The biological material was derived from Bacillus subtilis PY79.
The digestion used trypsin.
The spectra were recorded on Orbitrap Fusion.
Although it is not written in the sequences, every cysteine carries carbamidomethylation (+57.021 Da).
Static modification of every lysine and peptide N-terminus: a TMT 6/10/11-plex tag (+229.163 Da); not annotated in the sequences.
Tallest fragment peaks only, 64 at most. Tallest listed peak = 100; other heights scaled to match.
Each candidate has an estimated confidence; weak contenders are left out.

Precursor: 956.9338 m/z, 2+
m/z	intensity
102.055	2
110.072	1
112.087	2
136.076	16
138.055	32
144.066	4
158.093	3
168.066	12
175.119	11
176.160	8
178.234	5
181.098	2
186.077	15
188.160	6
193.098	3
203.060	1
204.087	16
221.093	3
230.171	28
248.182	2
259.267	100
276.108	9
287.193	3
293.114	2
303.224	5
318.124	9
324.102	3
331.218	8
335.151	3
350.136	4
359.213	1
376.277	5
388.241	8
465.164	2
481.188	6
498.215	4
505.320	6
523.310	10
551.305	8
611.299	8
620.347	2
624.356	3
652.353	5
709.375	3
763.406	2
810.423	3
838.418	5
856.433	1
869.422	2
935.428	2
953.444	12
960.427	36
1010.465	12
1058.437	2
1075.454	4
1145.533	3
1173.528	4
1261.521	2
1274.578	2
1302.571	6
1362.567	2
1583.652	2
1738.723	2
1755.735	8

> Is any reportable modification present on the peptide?
Modifications to report: none.

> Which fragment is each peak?
175.119  y1
335.151  y2
498.215  y3
611.299  y4
960.427  y7
1075.454  y8
1261.521  y10
1362.567  y11
331.218  b1
388.241  b2
551.305  b3
652.353  b4
709.375  b5
838.418  b6
953.444  b7
1010.465  b8
1173.528  b9
1302.571  b10
158.093  y1-17
318.124  y2-17
481.188  y3-17
1058.437  y8-17
935.428  b7-18
303.224  a1
523.310  a3
624.356  a4
810.423  a6
1145.533  a9
1274.578  a10
350.136  int(GYE)
465.164  int(EDGY)
102.055  immonium E
112.087  immonium R-17
136.076  immonium Y
230.171  cleaved tag

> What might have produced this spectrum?
* TGYTGEDGYEIYCR	99%

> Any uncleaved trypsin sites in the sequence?
Missed cleavages: none.